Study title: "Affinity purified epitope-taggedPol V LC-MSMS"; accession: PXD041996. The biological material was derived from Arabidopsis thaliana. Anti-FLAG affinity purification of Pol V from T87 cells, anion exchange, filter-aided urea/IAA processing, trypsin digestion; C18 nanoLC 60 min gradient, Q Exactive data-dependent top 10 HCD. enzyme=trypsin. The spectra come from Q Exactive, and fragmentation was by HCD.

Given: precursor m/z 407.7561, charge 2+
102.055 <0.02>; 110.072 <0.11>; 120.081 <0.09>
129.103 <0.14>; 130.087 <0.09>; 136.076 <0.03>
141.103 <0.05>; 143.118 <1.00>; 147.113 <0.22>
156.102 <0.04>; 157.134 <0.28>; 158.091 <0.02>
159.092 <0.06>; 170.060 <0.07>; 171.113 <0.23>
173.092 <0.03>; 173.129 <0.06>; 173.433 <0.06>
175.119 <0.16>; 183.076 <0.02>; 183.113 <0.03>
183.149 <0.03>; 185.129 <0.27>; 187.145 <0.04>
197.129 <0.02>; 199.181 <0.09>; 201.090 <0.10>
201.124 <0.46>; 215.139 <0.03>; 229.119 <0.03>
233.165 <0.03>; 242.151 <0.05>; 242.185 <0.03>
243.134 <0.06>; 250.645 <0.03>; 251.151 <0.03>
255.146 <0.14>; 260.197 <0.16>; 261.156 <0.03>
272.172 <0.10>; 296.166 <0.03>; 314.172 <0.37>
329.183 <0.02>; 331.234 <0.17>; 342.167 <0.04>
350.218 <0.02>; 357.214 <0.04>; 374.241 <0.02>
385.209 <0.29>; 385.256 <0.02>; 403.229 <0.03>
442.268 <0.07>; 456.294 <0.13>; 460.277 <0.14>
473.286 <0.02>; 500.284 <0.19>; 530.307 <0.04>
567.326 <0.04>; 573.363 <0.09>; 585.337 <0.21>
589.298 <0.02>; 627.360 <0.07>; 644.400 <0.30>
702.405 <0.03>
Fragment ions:
147.11	y1
260.20	y2
331.23	y3
460.28	y4
573.36	y5
644.40	y6
171.11	b2
242.15	b3
129.10	y1-H2O
130.09	y1-NH3
242.19	y2-H2O
442.27	y4-H2O
143.12	a2
314.17	internal-AIE
385.21	internal-AIEA
102.06	immonium E
Top candidate: AVAIEALK [high, 99%]
Precursor mass error: +2.0 ppm; Share of listed intensity explained: 49%; Bonds covered: 6 of 7; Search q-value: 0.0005; Neutral mass: 813.498 Da; Specificity: one end was not made by the enzyme